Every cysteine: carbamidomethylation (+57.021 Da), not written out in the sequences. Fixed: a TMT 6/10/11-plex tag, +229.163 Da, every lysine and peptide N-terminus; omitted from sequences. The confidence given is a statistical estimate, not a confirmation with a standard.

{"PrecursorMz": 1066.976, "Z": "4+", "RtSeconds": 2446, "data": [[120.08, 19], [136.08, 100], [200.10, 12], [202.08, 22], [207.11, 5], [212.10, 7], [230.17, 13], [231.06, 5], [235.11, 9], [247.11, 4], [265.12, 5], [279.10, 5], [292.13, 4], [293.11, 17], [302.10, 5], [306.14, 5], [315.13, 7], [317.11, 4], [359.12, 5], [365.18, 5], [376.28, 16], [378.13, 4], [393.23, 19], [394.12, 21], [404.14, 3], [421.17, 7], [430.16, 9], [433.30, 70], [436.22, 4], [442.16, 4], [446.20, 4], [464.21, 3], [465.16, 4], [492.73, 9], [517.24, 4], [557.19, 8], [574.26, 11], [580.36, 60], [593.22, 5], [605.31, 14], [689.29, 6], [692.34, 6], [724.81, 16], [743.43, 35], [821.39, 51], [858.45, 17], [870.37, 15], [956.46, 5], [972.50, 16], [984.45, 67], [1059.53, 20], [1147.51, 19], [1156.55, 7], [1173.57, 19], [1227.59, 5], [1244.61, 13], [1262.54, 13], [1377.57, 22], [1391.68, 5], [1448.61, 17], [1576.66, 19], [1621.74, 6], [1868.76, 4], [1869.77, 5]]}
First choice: YPDSEYYDDAQYEIGTAYAAQDDFANSNDYFGK
Match confidence: near certain, 99%
PTMs: only the fixed ones
Chemical formula: C186[13C]8H264N40[15N]2O67
Calculated monoisotopic mass: 4263.8751 Da
Explained intensity: 87%
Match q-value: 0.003
Stretches of unproven order: P2-D3, Y12-E13, I14-Q21
Ions assigned: 376.28 y1 +K; 433.30 y2 +G; 580.36 y3 +F; 743.43 y4 +Y; 858.45 y5 +D; 972.50 y6 +N; 1059.53 y7 +S; 1173.57 y8 +N; 1244.61 y9 +A; 1391.68 y10 +F; 1621.74 y12 +DD; 393.23 b1 +Y; 605.31 b3 +PD; 692.34 b4 +S; 821.39 b5 +E; 984.45 b6 +Y; 1147.51 b7 +Y; 1262.54 b8 +D; 1377.57 b9 +D; 1448.61 b10 +A; 1576.66 b11 +Q; 1868.76 b13 +YE; 1156.55 y8-NH3; 1227.59 y9-NH3; 956.46 a6; 200.10 int. AQ; 207.11 int. AY-CO; 231.06 int. DD; 235.11 int. AY; 265.12 int. EY-CO; 279.10 int. YD; 292.13 int. QY; 293.11 int. EY; 302.10 int. DDA; 306.14 int. AYA; 315.13 int. DAQ; 317.11 int. SND; 359.12 int. QDD; 378.13 int. DDF; 394.12 int. YDD; 421.17 int. QYE; 430.16 int. DDAQ; 442.16 int. YYD; 465.16 int. YDDA; 557.19 int. YYDD; 120.08 immonium F; 136.08 immonium Y; 230.17 intact tag; 1869.77 b13 13C

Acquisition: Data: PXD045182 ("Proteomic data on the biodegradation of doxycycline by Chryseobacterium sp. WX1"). The sample derives from Chryseobacterium sp. P567. Recorded for this sample: strain: WX1; material: cells; time: 24 h; medium: doxycycline degradation medium. The sample was digested using trypsin. Data were collected with HCD fragmentation on Orbitrap Exploris 480.